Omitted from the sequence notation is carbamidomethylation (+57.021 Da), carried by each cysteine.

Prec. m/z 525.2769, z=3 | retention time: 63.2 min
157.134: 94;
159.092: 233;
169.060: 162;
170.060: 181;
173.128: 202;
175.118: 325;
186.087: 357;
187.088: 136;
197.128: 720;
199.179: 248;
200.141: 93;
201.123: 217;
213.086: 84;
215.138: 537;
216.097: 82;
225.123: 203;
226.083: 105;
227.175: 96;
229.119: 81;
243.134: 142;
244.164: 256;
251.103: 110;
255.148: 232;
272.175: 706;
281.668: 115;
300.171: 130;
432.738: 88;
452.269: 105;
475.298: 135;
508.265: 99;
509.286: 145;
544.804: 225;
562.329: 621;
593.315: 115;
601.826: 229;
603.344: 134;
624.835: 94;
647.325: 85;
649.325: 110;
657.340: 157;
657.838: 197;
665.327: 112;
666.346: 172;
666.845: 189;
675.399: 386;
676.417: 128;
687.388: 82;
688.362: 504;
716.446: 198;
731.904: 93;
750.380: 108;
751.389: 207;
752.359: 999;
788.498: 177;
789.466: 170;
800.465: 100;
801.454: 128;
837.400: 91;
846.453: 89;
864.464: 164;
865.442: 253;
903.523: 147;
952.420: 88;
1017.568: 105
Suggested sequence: ELENANDLLSATKR
Assignment confidence: high
Molecular formula: C65H112N20O25 | Theoretical neutral mass: 1572.8107 Da | Precursor error: -1.2 ppm | Explained intensity: 31% | Cleavages seen: 9 of 13 | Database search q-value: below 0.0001 | Observed mass: 1572.809 Da | Residues whose order the peaks leave open: E1-L2, A11-K13
Identified fragments:
m/z 175.118: y1
m/z 215.138: a2
m/z 225.123: b2-H2O
m/z 243.134: b2
m/z 281.668: y5 2+
m/z 452.269: y8 2+
m/z 475.298: y4
m/z 509.286: y9 2+
m/z 544.804: y10 2+
m/z 562.329: y5
m/z 593.315: y11-NH3 2+
m/z 601.826: y11 2+
m/z 657.340: y12-H2O 2+
m/z 657.838: y12-NH3 2+
m/z 666.346: y12 2+
m/z 666.845: y12 2+ isotope
m/z 788.498: y7
m/z 903.523: y8
m/z 1017.568: y9
Further peaks fit a co-eluting peptide: WISIM[Oxidation]TER, charge 2, m/z 526.26; its peaks: b2 300.171, b5 647.325, y5 665.327, y6 752.359, y7 865.442

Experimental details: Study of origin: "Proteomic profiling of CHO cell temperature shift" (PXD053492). Organism(s): Cricetulus griseus. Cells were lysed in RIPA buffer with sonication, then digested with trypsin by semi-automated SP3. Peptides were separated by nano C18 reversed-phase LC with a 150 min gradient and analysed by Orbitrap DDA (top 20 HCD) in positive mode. Conditions of this sample: strain: CHO-K1 (monoclonal antibody producing); material: cells; medium: SFM-II; treatment: temperature shift to 31 °C. Proteolysis: trypsin. Recorded with HCD fragmentation (instrument: Orbitrap Eclipse).